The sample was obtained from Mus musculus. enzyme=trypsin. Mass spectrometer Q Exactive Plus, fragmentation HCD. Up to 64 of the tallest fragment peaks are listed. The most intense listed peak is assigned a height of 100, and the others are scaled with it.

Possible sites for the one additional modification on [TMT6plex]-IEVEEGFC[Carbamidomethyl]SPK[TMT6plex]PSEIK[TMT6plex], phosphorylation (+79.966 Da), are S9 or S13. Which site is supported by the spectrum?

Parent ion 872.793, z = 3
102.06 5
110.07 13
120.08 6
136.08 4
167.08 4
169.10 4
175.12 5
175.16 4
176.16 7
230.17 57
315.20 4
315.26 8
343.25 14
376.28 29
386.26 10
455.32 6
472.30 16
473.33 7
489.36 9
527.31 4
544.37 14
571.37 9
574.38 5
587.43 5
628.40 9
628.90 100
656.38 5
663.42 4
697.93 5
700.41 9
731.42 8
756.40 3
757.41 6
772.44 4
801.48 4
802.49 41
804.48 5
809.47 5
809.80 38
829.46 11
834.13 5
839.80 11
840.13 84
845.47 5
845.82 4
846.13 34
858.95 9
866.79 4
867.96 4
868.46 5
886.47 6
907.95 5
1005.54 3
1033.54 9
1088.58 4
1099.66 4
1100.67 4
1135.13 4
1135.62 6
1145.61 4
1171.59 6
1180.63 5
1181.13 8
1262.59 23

The site is S9: [TMT6plex]-IEVEEGFC[Carbamidomethyl]S[Phospho]PK[TMT6plex]PSEIK[TMT6plex]. y7^2+ at 628.90, y5 at 802.49 and b11^2+ at 907.95 can be matched with the modification on S9, but not with it on S13.

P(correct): 0.99
Fragment matches:
102.06: imm. E
120.08: imm. F
230.17: whole tag
315.26: a1
343.25: b1
376.28: y1
455.32: int PK[TMT6plex]
472.30: b2
489.36: y2
571.37: b3
628.90: y7^2+
663.42: y8-H3PO4^2+
700.41: b4
802.49: y5
829.46: b5
840.13: prec-H3PO4^3+
845.47: y11-H3PO4^2+
858.95: b11-H3PO4^2+
866.79: prec-H2O^3+
868.46: b6-H2O
886.47: b6
907.95: b11^2+
1005.54: a7
1033.54: b7
1088.58: y15-H3PO4^2+
1262.59: b9-H3PO4